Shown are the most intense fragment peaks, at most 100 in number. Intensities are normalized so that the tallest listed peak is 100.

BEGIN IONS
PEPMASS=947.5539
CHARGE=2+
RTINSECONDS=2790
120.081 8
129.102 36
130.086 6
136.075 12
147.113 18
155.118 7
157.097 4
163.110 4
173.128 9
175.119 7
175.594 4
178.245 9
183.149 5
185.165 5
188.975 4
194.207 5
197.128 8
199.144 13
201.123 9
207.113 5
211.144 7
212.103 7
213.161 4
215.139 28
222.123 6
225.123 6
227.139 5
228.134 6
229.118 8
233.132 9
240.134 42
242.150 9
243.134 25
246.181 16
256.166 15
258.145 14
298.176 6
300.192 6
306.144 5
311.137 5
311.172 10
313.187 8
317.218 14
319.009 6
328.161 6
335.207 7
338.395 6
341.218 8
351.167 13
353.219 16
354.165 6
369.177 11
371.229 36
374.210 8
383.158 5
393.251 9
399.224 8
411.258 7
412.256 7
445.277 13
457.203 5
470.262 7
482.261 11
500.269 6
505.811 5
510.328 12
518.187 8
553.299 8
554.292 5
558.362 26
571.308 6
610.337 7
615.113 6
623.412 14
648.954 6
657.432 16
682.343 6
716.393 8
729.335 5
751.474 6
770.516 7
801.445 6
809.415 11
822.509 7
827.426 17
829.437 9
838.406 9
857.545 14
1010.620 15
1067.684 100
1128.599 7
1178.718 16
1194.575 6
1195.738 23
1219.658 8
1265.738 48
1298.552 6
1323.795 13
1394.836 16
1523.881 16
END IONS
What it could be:
* EKIEAQQPLSIVLQAVK: secure
Elemental formula: C85H148N22O26 | Calculated monoisotopic mass: 1893.0935 Da | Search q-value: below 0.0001
Identified fragments: 129.102 -> y1-H2O+, 130.086 -> y1-NH3+, 147.113 -> y1+, 173.128 -> internal LS-CO, 183.149 -> internal PL-CO, 185.165 -> internal IV-CO, 201.123 -> internal LS, 211.144 -> internal PL, 213.161 -> internal IV, 215.139 -> internal IE-CO, 225.123 -> internal IE-H2O, 240.134 -> b2-H2O+, 242.150 -> internal LQ, 243.134 -> internal IE, 246.181 -> y2+, 258.145 -> b2+, 298.176 -> internal PLS, 300.192 -> y3-NH3+, 313.187 -> internal LQA, 317.218 -> y3+, 328.161 -> internal AQQ, 341.218 -> internal VLQ, 353.219 -> b3-H2O+, 371.229 -> b3+, 411.258 -> internal PLSI, 412.256 -> internal VLQA, 445.277 -> y4+, 457.203 -> internal EAQQ, 482.261 -> b4-H2O+, 500.269 -> b4+, 510.328 -> internal PLSIV, 553.299 -> b5-H2O+, 558.362 -> y5+, 571.308 -> b5+, 610.337 -> b11-H2O++, 623.412 -> internal PLSIVL, 657.432 -> y6+, 682.343 -> b6-NH3+, 770.516 -> y7+, 809.415 -> b7-H2O+, 827.426 -> b7+, 857.545 -> y8+, 1067.684 -> y10+, 1178.718 -> y11-NH3+, 1195.738 -> y11+, 1219.658 -> b11-H2O+, 1323.795 -> y12+, 1394.836 -> y13+, 1523.881 -> y14+

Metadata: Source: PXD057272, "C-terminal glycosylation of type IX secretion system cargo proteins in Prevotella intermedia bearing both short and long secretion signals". This one is from Prevotella intermedia ATCC 25611 = DSM 20706. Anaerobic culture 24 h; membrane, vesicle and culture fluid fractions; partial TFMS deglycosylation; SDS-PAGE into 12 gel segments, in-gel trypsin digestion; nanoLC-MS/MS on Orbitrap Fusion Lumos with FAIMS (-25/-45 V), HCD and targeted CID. Sample conditions: strain: ATCC 25611; medium: brain-heart infusion and tryptic soy broth with hemin, vitamin K and cysteine; time: 24 h growth. Proteins were subjected to digestion with trypsin. Instrument for these spectra: Orbitrap Fusion Lumos.